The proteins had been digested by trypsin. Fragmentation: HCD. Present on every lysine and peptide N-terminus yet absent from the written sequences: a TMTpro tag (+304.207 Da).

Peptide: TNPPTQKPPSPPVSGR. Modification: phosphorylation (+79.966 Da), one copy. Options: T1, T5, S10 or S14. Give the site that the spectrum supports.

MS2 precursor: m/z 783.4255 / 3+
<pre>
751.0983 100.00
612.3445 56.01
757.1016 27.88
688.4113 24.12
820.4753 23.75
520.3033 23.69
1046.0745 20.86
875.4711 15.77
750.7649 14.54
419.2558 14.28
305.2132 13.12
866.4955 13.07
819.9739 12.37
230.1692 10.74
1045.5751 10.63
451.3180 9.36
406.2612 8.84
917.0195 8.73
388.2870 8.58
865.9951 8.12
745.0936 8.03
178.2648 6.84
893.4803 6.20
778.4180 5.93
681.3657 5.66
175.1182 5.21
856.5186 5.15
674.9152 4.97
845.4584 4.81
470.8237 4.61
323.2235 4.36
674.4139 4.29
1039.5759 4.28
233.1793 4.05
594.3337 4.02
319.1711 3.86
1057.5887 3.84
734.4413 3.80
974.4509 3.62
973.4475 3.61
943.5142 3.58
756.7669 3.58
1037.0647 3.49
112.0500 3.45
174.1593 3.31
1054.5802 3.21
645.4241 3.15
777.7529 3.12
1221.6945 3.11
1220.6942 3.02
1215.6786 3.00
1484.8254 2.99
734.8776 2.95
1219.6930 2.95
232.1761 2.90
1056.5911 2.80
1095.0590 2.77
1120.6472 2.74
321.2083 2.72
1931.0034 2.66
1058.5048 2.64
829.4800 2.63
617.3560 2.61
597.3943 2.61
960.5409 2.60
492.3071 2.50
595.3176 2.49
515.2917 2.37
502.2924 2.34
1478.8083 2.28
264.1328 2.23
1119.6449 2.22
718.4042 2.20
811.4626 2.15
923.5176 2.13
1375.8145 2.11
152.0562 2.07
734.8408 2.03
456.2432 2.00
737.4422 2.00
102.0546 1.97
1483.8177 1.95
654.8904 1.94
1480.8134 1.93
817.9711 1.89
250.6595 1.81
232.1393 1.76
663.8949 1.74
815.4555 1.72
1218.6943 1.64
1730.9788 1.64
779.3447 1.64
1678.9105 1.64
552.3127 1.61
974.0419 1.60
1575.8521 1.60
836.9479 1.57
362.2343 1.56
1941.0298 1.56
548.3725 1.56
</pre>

The site turns out to be S10: TNPPTQKPPS[+79.9663]PPVSGR. The ion evidence from y3+ at 319.1711, y5+ at 515.2917 and y6+ at 612.3445 matches a modified S10 and not a modification on S14. S10 fits b7++ at 688.4113, b6+ at 943.5142 and y9+ at 973.4475; the alternative, T5, fails to. The assignment to S10 agrees with b1+ at 406.2612, b2+ at 520.3033 and b7++ at 688.4113, while the assignment to T1 does not.

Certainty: 99%
What each peak is: y6+ = 612.34, b7++ = 688.41, b10-H3PO4++ isotope = 820.48, b2+ = 520.30, y9-H3PO4+ = 875.47, precursor-H3PO4+++ = 750.76, whole tag = 305.21, y14-H3PO4++ isotope = 866.50, b10-H3PO4++ = 819.97, b1+ = 406.26, b12-H3PO4++ = 917.02, y14-H3PO4++ = 866.00, y8-H3PO4+ = 778.42, y7-H3PO4+ = 681.37, y1+ = 175.12, PPTQK internal = 856.52, y6-H2O+ = 594.33, y3+ = 319.17, y9+ isotope = 974.45, y9+ = 973.45, b6+ = 943.51, precursor-NH3+++ = 777.75, b3+ = 617.36, a2+ = 492.31, y6-NH3+ = 595.32, y5+ = 515.29, b2-H2O+ = 502.29, b7+ = 1375.81, y2+ = 232.14, b5+ = 815.46, y14-H3PO4+ = 1730.98, y7+ = 779.34